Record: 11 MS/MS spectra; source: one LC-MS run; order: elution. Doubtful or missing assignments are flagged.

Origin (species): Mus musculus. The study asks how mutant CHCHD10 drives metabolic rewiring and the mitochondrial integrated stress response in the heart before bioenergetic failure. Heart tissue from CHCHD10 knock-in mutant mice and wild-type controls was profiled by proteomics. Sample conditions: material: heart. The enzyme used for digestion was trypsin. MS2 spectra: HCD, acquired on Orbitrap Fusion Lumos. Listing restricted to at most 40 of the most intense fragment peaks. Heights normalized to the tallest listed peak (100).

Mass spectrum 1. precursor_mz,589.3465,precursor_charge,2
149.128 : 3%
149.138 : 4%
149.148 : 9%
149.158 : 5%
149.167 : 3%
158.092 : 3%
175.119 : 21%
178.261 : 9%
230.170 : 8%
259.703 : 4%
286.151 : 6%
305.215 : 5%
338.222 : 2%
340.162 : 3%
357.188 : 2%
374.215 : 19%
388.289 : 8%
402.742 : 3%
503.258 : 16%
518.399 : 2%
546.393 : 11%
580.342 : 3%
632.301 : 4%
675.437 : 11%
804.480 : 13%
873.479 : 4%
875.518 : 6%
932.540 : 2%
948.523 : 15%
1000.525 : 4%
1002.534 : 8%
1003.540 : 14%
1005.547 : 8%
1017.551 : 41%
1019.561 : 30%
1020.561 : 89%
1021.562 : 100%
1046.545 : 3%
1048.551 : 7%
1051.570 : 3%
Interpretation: K(tmtpro)LEEQAR (likely, 70%); (tmtpro)-KLEEQAR (long shot, 10%); something else (long shot, 20%)
Positional isomers that this scan does not fully resolve.
Fragment matches, taking the likeliest candidate:
y1 175.119
y3 374.215
y4 503.258
y5 632.301
b2 546.393
b3 675.437
b4 804.480
b4++ 402.742
b5 932.540
y1-NH3 158.092
y3-NH3 357.188
a2 518.399
precursor-H2O++ 580.342
intact tag 305.215

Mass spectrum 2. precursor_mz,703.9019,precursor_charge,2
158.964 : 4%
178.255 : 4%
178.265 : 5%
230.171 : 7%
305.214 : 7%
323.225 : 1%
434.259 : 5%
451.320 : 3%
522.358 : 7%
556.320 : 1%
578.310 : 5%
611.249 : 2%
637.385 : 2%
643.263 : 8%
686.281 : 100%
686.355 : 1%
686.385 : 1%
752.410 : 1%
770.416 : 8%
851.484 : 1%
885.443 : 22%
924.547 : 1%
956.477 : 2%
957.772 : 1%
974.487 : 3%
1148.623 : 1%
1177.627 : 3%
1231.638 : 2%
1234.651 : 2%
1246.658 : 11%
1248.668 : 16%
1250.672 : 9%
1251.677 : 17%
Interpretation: LQGTRVDDAK(tmtpro) (near certain, 99%)
Fragment matches:
y1 451.320
y2 522.358
y3 637.385
y4 752.410
y5 851.484
b5 556.320
b7 770.416
b8 885.443
b9 956.477
y8-NH3 1148.623
intact tag 305.214

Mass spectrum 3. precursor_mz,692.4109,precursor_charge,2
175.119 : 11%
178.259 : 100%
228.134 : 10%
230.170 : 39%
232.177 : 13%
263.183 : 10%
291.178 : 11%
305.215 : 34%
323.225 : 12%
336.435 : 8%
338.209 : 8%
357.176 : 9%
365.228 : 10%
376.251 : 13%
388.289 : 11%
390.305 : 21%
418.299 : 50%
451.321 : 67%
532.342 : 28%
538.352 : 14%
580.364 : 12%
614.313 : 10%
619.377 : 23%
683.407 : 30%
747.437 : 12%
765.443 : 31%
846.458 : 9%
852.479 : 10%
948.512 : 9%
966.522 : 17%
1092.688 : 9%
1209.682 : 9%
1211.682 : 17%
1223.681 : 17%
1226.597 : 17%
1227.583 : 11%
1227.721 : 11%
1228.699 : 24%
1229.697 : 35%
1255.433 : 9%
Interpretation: (tmtpro)-INSP(ox)NSK(tmtpro) (likely, 75%); something else (long shot, 25%)
Fragment matches:
y1 451.321
y2 538.352
y4 765.443
y5 852.479
y6 966.522
b1 418.299
b2 532.342
b3 619.377
b5 846.458
y4-H2O 747.437
y6-H2O 948.512
a1 390.305
precursor-H2O++ 683.407
intact tag 305.215

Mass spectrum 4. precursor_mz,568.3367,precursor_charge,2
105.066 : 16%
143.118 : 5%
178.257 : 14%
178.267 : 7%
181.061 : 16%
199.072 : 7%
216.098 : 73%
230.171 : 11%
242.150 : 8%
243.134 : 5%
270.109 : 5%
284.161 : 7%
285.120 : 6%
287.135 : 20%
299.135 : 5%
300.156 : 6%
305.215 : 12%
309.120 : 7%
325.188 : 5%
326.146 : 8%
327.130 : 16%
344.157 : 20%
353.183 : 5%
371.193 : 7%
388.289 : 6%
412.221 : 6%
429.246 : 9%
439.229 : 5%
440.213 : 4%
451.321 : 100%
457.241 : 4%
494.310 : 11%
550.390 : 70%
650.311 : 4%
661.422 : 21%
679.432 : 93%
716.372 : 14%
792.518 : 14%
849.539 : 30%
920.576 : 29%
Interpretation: SQAGIEVK(tmtpro) (near certain, 99%)
Fragment matches:
y1 451.321
y2 550.390
y3 679.432
y4 792.518
y5 849.539
y6 920.576
b2 216.098
b3 287.135
b4 344.157
b5 457.241
y3-H2O 661.422
b2-NH3 199.072
b3-NH3 270.109
b4-H2O 326.146
b4-NH3 327.130
b5-H2O 439.229
b5-NH3 440.213
a5 429.246
int AGI 242.150
int IE 243.134
int GIE 300.156
int AGIE 371.193
intact tag 305.215

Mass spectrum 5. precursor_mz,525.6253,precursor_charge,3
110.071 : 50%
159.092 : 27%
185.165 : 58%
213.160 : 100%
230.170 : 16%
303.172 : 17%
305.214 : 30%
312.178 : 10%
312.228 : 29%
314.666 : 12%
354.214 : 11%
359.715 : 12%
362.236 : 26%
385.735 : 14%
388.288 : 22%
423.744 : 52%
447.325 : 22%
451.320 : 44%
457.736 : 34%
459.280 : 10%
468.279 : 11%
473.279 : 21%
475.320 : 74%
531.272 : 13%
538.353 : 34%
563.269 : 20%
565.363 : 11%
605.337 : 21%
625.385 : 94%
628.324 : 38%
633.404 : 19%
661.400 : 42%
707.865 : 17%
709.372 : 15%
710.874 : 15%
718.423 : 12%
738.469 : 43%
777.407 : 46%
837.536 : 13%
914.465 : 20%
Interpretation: (tmtpro)-GIWHN(-nh3)DNK(tmtpro) (likely, 70%); something else (long shot, 30%)
Fragment matches:
y1 451.320
y2 565.363
y4 777.407
y5 914.465
y5++ 457.736
b1 362.236
b2 475.320
b3 661.400
a2 447.325
a3 633.404
immonium H 110.071
immonium W 159.092
intact tag 305.214

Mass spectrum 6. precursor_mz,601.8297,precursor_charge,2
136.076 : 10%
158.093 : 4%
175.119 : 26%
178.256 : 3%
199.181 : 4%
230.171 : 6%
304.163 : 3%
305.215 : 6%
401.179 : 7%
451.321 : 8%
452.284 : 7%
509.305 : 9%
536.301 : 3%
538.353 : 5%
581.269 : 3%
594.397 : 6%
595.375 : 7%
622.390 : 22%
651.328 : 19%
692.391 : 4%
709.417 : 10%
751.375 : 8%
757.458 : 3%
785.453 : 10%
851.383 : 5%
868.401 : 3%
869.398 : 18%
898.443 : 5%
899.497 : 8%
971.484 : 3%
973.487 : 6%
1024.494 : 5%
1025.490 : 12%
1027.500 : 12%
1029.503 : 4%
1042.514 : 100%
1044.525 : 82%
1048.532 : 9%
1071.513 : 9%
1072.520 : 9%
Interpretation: (tmtpro)-FGLYNER (near certain, 99%)
Fragment matches:
y1 175.119
y2 304.163
y4 581.269
y6 751.375
b1 452.284
b2 509.305
b3 622.390
b4 785.453
b5 899.497
y1-NH3 158.093
y3-NH3 401.179
a3 594.397
a4 757.458
immonium Y 136.076
intact tag 305.215

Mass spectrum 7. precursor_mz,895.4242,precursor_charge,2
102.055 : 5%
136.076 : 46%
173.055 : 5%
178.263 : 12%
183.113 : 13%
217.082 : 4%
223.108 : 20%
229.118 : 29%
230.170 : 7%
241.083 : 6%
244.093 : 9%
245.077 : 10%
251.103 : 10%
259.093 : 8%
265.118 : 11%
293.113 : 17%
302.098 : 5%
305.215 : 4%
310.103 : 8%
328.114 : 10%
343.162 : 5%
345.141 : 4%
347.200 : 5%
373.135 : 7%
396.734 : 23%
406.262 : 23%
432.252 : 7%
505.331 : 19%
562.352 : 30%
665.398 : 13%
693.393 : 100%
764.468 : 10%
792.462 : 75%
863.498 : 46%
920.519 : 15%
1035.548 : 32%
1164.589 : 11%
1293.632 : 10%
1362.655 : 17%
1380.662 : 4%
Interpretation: (tmtpro)-TVGMVAGDEESYEV (very likely, 90%)
Fragment matches:
b1 406.262
b2 505.331
b3 562.352
b4 693.393
b5 792.462
b6 863.498
b7 920.519
b8 1035.548
b9 1164.589
b10 1293.632
b11 1380.662
y2-H2O 229.118
b11-H2O 1362.655
a4 665.398
a5 764.468
int GD 173.055
int ES 217.082
int SY-CO 223.108
int EE-H2O 241.083
int AGD 244.093
int DE 245.077
int SY 251.103
int EE 259.093
int YE-CO 265.118
int YE 293.113
int GDE 302.098
int VAGD 343.162
int AGDE 373.135
immonium E 102.055
immonium Y 136.076
intact tag 305.215

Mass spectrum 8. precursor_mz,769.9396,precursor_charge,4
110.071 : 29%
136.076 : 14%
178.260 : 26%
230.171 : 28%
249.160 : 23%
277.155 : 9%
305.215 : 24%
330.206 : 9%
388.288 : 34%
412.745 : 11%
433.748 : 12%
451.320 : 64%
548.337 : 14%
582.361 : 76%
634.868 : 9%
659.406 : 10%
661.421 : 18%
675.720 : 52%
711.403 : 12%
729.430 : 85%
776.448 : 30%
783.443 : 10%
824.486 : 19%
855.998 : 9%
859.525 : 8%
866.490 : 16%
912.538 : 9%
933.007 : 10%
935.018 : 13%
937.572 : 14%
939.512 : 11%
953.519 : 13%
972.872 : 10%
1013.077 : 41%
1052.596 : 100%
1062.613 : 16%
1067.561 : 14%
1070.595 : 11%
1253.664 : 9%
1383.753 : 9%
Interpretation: LYDK(tmtpro)IDPEK(tmtpro)LSVNSHFMK(tmtpro) (near certain, 99%)
Fragment matches:
y1 451.320
y2 582.361
y3 729.430
y4 866.490
y4++ 433.748
y5 953.519
y6 1067.561
y8 1253.664
y12++ 1013.077
y12+++ 675.720
y13++ 1070.595
b2 277.155
b4 824.486
b4++ 412.745
b5 937.572
b6 1052.596
b9++ 855.998
b10++ 912.538
b13++ 1062.613
b15+++ 783.443
a2 249.160
int DK(tmtpro) 548.337
int PEK(tmtpro) 659.406
int DK(tmtpro)I 661.421
int YDK(tmtpro) 711.403
int DK(tmtpro)ID 776.448
int PEK(tmtpro)LS 859.525
immonium H 110.071
immonium Y 136.076
intact tag 305.215

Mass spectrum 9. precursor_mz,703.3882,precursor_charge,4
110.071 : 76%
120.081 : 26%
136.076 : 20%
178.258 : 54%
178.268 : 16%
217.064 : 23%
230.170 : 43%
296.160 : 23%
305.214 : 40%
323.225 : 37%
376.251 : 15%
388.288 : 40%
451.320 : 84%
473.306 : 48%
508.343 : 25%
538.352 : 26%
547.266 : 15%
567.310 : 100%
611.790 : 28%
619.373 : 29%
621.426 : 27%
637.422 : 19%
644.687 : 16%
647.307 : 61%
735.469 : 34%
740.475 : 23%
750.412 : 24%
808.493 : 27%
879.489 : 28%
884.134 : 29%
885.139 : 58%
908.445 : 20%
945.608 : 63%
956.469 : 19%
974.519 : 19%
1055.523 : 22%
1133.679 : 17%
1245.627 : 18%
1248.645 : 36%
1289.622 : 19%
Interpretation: (tmtpro)-ALFQDVQK(tmtpro)PSQDEWGK(tmtpro), carrying a sodium ion in place of a proton (+21.982 Da) at an undetermined site (long shot, 35%); something else (likely, 65%)
Fragment matches:
y1 451.320
y2 508.343
y11+++ 644.687
b1 376.251
b5 879.489
immonium F 120.081
intact tag 305.214

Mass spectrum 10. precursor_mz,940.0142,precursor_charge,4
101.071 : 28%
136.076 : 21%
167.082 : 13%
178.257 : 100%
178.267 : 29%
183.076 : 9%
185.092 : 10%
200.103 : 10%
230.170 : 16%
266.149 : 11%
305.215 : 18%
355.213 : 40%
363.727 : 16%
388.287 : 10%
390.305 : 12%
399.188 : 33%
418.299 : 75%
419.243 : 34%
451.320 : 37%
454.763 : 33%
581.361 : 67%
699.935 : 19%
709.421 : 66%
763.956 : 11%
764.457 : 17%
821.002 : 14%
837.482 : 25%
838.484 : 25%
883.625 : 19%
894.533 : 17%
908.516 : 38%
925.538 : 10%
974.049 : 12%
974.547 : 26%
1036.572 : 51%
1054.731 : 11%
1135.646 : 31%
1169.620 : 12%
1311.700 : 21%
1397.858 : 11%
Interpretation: (tmtpro)-LYQQAQVPSVDFQC(cam)FLETNEGLK(tmtpro)K(tmtpro) isolated at M+2 (likely, 65%); (tmtpro)-LYQQAQVPSVDFQ(deam)C(cam)FLETNEGLK(tmtpro)K(tmtpro) isolated at M+1 (long shot, 20%); (tmtpro)-LYQQAQVPSVDFQC(cam)FLETN(deam)EGLK(tmtpro)K(tmtpro) isolated at M+1 (long shot, 15%)
The extra dalton could be deamidation or an isotope peak.
Fragment matches, taking the likeliest candidate:
y1 451.320
y2 883.625
y7 1397.858
y8++ 763.956
y11++ 974.049
b1 418.299
b2 581.361
b3 709.421
b4 837.482
b5 908.516
b6 1036.572
b7 1135.646
a1 390.305
int PS-H2O 167.082
int PS 185.092
int QA 200.103
int PSVD 399.188
immonium Q 101.071
immonium Y 136.076
intact tag 305.215
y8++ isotope 764.457
b4 isotope 838.484
y11++ isotope 974.547

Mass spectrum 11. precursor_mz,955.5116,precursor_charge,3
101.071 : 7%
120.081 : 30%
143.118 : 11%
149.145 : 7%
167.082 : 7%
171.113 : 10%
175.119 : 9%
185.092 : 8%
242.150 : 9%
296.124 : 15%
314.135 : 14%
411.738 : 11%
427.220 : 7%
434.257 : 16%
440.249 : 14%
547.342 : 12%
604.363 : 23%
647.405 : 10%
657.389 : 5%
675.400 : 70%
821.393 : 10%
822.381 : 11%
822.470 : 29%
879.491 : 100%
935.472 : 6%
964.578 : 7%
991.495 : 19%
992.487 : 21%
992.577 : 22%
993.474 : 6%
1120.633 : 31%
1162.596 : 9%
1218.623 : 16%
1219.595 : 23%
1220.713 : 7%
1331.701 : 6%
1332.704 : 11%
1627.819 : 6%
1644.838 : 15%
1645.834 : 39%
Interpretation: (tmtpro)-ELGAFGLQVPSELGGLGLSN(-nh3)TQYAR (toss-up, 45%); (tmtpro)-ELGAFGLQVPSELGGLGLSNTQ(-nh3)YAR (long shot, 25%); something else (long shot, 30%)
Positional isomers that this scan does not fully resolve.
Fragment matches, taking the likeliest candidate:
y1 175.119
y7 822.381
y9 992.487
y11 1162.596
y13 1332.704
y16 1645.834
b1 434.257
b2 547.342
b3 604.363
b4 675.400
b5 822.470
b6 879.491
b7 992.577
b8 1120.633
y16-H2O 1627.819
b4-H2O 657.389
a4 647.405
a7 964.578
int LG-CO 143.118
int PS-H2O 167.082
int LG 171.113
int PS 185.092
int LQ 242.150
int PSE-H2O 296.124
int PSE 314.135
int PSEL 427.220
immonium Q 101.071
immonium F 120.081